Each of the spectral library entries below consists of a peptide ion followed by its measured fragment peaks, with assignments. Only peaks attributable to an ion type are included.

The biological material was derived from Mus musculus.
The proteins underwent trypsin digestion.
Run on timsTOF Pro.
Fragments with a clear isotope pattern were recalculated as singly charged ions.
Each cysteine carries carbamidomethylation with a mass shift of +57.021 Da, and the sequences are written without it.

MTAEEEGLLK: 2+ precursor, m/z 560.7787
260.193;1000 = y2
330.133;422 = AEE internal
430.304;1184 = y4
688.391;2876 = y6
817.431;4233 = y7
870.450;403 = y8-H2O
888.470;9999 = y8
971.501;597 = y9-H2O
989.514;3776 = y9
990.519;3838 = y9 isotope
Probability: 99%

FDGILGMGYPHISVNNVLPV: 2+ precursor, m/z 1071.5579
263.106;309 = b2
320.122;914 = b3
328.220;1374 = y3
405.211;559 = a4
433.206;1472 = b4
518.294;707 = a5
546.291;1599 = b5
603.309;635 = b6
706.358;324 = a7
734.349;1588 = b7
791.376;552 = b8
899.442;703 = b17-NH3(2+)
954.442;455 = b9
1170.530;552 = b11-H2O
1188.679;670 = y11
1283.614;317 = b12-H2O
1715.824;5000 = b16
1786.899;1964 = a17
1814.891;9999 = b17
1899.972;1933 = a18
1910.950;2907 = b18-NH3
1927.972;8808 = b18
2142.107;7284 = p
Probability: 99%